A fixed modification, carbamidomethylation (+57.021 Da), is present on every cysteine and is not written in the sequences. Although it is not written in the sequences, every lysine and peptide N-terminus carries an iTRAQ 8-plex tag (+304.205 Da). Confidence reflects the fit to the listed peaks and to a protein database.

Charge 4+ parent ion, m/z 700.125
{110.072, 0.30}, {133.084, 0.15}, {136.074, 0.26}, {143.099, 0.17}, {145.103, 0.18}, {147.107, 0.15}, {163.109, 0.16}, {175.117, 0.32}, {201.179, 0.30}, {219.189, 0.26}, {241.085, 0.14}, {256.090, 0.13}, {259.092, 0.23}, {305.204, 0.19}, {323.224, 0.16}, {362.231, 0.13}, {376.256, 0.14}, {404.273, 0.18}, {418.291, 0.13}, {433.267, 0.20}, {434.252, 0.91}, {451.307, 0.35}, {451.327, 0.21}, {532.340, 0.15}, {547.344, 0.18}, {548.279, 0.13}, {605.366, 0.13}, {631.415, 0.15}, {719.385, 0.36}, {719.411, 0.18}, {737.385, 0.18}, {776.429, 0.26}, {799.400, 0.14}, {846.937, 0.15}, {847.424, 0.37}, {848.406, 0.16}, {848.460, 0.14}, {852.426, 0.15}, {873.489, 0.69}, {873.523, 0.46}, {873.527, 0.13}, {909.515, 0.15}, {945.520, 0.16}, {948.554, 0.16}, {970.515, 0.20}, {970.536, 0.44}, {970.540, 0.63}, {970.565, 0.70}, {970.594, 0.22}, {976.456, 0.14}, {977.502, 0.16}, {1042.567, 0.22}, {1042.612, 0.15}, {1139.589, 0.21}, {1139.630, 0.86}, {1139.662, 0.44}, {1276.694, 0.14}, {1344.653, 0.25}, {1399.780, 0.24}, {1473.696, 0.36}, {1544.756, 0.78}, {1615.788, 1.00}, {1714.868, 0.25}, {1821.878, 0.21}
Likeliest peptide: QVVWMSHGDEAAVLPPGFQVVAR
Assignment confidence: 99%
Modified residues: only the fixed ones
Formula: C120[13C]7H197N34[15N]O34S
Intensity explained: 32%
Cleavages seen: 13 of 22
Residues whose order the peaks leave open: W4-D9, F18-A22
Labelled peaks:
- 110.072: Imm-H
- 175.117: y1
- 433.267: b1
- 532.340: b2
- 631.415: b3
- 719.411: y6
- 776.429: y7
- 799.400: b12-H2O^2
- 873.489: y8
- 970.540: y9
- 1344.653: b9
- 1473.696: b10
- 1544.756: b11
- 1615.788: b12
- 1714.868: b13

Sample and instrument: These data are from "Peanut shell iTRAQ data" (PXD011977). The sample analysed here came from Arachis hypogaea. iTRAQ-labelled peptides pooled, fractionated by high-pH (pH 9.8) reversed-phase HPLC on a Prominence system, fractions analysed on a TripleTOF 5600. Sample conditions: run type: fraction series; material: shell; extract: high-pH reversed-phase peptide fraction; itraq channels: mixed treatment conditions. The digesting enzyme was trypsin. Tandem mass spectra were obtained on TripleTOF 5600.